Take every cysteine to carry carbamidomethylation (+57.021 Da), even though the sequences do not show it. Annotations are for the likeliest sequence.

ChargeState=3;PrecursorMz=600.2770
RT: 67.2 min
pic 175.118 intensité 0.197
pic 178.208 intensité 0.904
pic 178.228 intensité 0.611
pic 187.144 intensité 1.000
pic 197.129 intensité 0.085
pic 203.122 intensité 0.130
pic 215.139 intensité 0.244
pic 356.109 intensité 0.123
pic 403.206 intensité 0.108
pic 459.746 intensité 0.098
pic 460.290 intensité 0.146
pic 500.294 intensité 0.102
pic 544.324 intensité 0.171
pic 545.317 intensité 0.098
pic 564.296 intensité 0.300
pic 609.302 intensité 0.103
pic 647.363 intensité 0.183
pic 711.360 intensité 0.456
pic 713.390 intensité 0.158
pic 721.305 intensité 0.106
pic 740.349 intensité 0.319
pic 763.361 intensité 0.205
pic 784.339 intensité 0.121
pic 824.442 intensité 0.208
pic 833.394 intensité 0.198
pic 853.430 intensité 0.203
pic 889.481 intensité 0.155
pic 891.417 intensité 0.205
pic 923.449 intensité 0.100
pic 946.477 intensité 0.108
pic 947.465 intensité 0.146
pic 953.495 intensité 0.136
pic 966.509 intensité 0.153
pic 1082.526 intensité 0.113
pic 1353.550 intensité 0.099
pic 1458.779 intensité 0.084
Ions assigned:
y1 175.118
y3 564.296
y4 711.360
y5 824.442
y6 953.495
y7 1082.526
b2 215.139
y3-64 500.294
y4-64 647.363
y11-17^2+ 784.339
b2-18 197.129
a2 187.144
ID: TLEEDEEELFK[+114.0429]M[+15.9949]R, 99%
Mods: a diglycine remnant of ubiquitin on K11 and oxidation on M12
Chemical formula: C75H119N19O30S
Monoisotopic mass: 1797.8091 Da
Mass error: +0.0 ppm
Share of listed intensity explained: 40%
Bond coverage: 7 of 12
Protein match: Ran-specific GTPase-activating protein (RANBP1, P43487)
Position in protein: 40-52
Protein's organism: Homo sapiens
Stretches of unproven order: T1-L2, E3-E6, K11-M12

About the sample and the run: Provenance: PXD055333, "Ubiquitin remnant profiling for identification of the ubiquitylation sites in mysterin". Taxon: Homo sapiens. Recorded for this sample: strain: HEK293T; material: cells; genotype: mysterin wild type overexpression; extract: K-ε-GG ubiquitin remnant peptide enrichment. Protease: trypsin. Acquired on Orbitrap Fusion Lumos with HCD.